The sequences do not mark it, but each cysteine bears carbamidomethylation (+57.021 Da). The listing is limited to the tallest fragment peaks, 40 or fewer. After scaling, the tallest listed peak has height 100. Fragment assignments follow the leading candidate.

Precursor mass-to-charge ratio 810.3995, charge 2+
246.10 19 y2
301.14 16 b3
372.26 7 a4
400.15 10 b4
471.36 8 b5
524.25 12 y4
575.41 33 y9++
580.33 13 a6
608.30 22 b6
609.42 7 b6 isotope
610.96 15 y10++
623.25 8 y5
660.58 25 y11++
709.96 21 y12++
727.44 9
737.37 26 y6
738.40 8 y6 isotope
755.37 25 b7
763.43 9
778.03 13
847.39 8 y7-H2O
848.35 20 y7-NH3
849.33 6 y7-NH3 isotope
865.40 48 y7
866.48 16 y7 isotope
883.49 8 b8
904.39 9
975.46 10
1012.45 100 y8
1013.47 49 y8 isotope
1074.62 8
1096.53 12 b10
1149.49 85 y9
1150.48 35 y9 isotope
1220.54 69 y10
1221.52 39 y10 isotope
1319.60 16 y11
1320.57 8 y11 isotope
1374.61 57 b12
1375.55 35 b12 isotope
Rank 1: SNVVAHFQNVYDAR
Probability correct: 0.99
Mods: none | Elemental formula: C71H106N22O22 | Calculated monoisotopic mass: 1618.7852 Da | Bond coverage: 10 of 13 | Protein: RRM domain-containing protein (TCDM_04393, V5BL51) | Protein positions: 302-315 | Neutral mass: 1618.784 Da | Stretches of unproven order: S1-N2, Y11-D12, A13-R14

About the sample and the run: Biological source: Trypanosoma cruzi Dm28c. Experimental condition: strain: Dm28c; treatment: pull-down bait TcSub2. Digest: trypsin. Tandem mass spectra were obtained on LTQ Orbitrap XL ETD. Fragment tolerance: 0.5 m/z.